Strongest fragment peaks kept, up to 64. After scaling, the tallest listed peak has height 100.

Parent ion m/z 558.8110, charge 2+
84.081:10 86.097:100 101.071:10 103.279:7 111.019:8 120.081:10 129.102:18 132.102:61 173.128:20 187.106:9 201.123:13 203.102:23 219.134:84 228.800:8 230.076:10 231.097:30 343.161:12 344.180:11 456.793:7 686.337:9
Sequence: TELLDNIVSL, probability 99%
Molecular formula: C49H85N11O18
Precursor error: +0.0 ppm
Share of listed intensity explained: 79%
Protein: Protein phosphatase 1 regulatory subunit 3B (PPP1R3B, Q86XI6)
Residues: 93-102
Peaks accounted for: y1 132.102, y2 219.134, b2 231.097, b3 344.180, b6 686.337, y2-18 201.123, a2 203.102, internal VS 187.106, internal DN 230.076, internal LDN 343.161, L/I immonium 86.097

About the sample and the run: The sample derives from Homo sapiens. Immunopeptidomes of renal cell carcinoma tumours from 13 patients were profiled to find tumour-specific HLA class I ligands and neoantigens. Patient exome sequencing gave personalised protein databases. Peptides were identified by database search and de novo sequencing, and each tumour's peptides were fractionated and run as a fraction series. Tissue pulverised and lysed; HLA class I complexes immunopurified with W6/32 antibody on Protein G; peptides eluted in 10% acetic acid; offline RP-HPLC into 11 pooled fractions; nano LC-MS/MS on Q Exactive, label-free. Conditions of this sample: material: kidney tumour tissue; clinical group: renal cell carcinoma; extract: HLA class I immunopeptides (W6/32 immunoprecipitation); fraction: 8. Data were acquired on peptides that had not been treated with a protease. For these measurements the instrument was Q Exactive HF.